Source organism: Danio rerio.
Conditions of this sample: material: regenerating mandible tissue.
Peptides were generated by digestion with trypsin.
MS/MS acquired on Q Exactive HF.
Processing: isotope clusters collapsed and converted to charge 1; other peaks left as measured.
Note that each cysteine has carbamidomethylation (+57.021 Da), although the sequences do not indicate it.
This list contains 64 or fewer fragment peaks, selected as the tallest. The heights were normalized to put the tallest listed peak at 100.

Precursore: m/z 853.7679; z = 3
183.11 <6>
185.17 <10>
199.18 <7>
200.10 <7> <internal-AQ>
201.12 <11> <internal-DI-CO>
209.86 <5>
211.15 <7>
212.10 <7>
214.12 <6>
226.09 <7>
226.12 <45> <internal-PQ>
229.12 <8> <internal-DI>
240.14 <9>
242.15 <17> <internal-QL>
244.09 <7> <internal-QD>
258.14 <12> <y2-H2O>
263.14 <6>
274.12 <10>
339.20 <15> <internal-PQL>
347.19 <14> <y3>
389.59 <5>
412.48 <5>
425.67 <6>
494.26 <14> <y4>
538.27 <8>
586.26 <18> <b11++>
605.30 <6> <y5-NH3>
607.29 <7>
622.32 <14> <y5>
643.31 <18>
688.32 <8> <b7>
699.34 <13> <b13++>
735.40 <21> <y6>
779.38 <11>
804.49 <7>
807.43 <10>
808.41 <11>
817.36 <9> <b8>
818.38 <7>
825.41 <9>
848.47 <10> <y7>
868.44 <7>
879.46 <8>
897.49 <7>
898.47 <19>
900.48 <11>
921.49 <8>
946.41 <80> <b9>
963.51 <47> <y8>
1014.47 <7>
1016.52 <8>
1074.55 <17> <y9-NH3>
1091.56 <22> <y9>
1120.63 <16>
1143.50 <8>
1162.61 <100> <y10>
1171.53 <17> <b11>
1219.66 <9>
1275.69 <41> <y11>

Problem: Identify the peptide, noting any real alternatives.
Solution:
#1 GGHFAAFEEPQLLAQDIIQFAEK (99%)

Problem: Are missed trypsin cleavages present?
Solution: It has none.

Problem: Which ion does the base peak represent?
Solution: The peak at m/z 1162.61 is assigned to y10, which represents the last 10 residues (AQDIIQFAEK), charge 1+.

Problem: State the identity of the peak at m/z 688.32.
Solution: The peak at m/z 688.32 is the ion b7, which here means the first 7 residues (GGHFAAF), charge 1+.